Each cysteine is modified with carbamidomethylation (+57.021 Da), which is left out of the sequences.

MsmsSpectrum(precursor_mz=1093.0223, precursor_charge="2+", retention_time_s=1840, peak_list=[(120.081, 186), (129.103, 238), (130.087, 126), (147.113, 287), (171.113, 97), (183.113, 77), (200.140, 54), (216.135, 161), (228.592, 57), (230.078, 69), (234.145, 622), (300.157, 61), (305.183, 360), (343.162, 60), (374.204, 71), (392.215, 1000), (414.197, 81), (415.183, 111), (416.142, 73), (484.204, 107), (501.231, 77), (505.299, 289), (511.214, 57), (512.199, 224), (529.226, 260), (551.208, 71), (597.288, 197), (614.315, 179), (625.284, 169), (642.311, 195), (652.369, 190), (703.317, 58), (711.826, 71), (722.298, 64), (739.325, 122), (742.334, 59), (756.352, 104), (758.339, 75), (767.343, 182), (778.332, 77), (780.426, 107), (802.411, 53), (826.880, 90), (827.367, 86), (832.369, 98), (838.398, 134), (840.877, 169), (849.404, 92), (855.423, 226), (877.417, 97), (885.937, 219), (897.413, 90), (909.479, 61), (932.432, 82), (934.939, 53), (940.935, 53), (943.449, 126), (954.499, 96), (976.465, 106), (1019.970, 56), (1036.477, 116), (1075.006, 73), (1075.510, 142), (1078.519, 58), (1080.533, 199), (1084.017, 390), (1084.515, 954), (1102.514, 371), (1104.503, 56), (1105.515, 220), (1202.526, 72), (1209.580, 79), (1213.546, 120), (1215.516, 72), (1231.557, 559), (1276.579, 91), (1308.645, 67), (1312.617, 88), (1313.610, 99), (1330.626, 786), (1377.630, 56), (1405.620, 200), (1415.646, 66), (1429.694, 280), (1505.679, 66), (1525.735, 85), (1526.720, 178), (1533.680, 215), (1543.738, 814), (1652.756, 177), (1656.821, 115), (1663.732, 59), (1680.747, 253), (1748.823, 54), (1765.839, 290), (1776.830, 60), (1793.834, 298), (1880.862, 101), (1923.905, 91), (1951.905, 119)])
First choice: LGEDNINVVEGNEQFISASK + a sodium ion in place of a proton (+21.982 Da) (site open)
Probability correct: 90%
Alternatives: none
Protein: Serine protease 1 (PRSS1, P00760)
Residues: 73-92
Organism: Bos taurus
Explained peaks: 392.215 is y4+, 1084.515 is prec-NH3++, 1543.738 is y14+, 1330.626 is y12+, 234.145 is y2+, 1231.557 is y11+, 1084.017 is prec-H2O++, 305.183 is y3+, 1793.834 is b16+, 1765.839 is a16+, 505.299 is y5+, 147.113 is y1+, 1429.694 is y13+, 529.226 is b5+, 1680.747 is b15+, 129.103 is y1-H2O+, 855.423 is b8+, 512.199 is b5-NH3+, 1105.515 is b10+, 885.937 is y16++, 1533.680 is b14+, 1405.620 is b13+, 1080.533 is y10+, 642.311 is b6+, 652.369 is y6+, 120.081 is imm(F), 614.315 is a6+, 1526.720 is y14-NH3+, 1652.756 is a15+, 625.284 is b6-NH3+, 216.135 is y2-H2O+, 838.398 is b8-NH3+, 130.087 is y1-NH3+, 943.449 is y17++, 739.325 is b7-NH3+, 1213.546 is y11-H2O+, 1951.905 is b18+, 1036.477 is y19++, 1656.821 is y15+, 415.183 is b4+, 780.426 is y7+, 756.352 is b7+, 1880.862 is b17+, 1313.610 is y12-NH3+, 171.113 is b2+, 877.417 is y16-NH3++, 954.499 is b9+, 1923.905 is a18+, 1276.579 is b12+, 1312.617 is y12-H2O+, 1525.735 is y14-H2O+, 501.231 is a5+, 416.142 is GEDN internal, 374.204 is y4-H2O+, 230.078 is DN internal, 1505.679 is a14+, 300.157 is b3+, 343.162 is DNI internal, 1663.732 is b15-NH3+, 511.214 is b5-H2O+, 1377.630 is a13+, 934.939 is y17-NH3++

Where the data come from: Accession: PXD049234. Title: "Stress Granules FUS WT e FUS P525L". Taxon: Homo sapiens. Sample details: material: stress granule immunoprecipitate; genotype: FUS P525L; treatment: anti-GFP pull-down (GFP-G3BP1); stress: sodium arsenite 0.5 mM. Enzymatic digestion was performed using trypsin. The fragmentation method was HCD, and the measurements were made on Orbitrap Exploris 480.